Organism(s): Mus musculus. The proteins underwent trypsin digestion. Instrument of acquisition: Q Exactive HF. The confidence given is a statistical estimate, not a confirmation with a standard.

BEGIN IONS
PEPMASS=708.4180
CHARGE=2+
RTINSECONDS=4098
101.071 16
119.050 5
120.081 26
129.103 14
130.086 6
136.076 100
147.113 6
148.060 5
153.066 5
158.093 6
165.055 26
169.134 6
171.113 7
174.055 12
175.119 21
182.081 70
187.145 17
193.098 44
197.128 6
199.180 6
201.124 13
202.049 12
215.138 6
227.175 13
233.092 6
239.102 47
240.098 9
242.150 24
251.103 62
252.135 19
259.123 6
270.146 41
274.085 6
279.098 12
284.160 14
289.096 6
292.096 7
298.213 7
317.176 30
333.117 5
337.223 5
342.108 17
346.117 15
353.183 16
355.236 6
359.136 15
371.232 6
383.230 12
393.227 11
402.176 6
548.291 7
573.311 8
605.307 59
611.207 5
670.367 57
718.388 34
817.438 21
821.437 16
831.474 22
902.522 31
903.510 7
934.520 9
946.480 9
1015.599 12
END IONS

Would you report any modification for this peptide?
Yes. The peptide carries the following: carbamidomethylation on C10.

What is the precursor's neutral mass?
1414.821 Da, which is the difference m/z − 1.00728 multiplied by 2.

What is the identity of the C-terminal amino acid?
The residue is lysine (K).

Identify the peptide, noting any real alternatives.
  VSTIIAILGC(cam)QLK (0.99)

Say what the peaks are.
y1	147.113
y4	548.291
y5	605.307
y6	718.388
y7	831.474
y8	902.522
y9	1015.599
y1-H2O	129.103
y1-NH3	130.086
y3-NH3	371.232
b3-H2O	270.146
b4-H2O	383.230
internal-IIA	298.213
internal-GC(cam)Q	346.117
internal-AILG	355.236
Imm-Q	101.071
Probable co-eluting peptide: WGDIEFPPPFGR (2+, m/z 709.35): y1 175.119, b3 359.136, y5 573.311, y6 670.367, y7 817.438, y8 946.480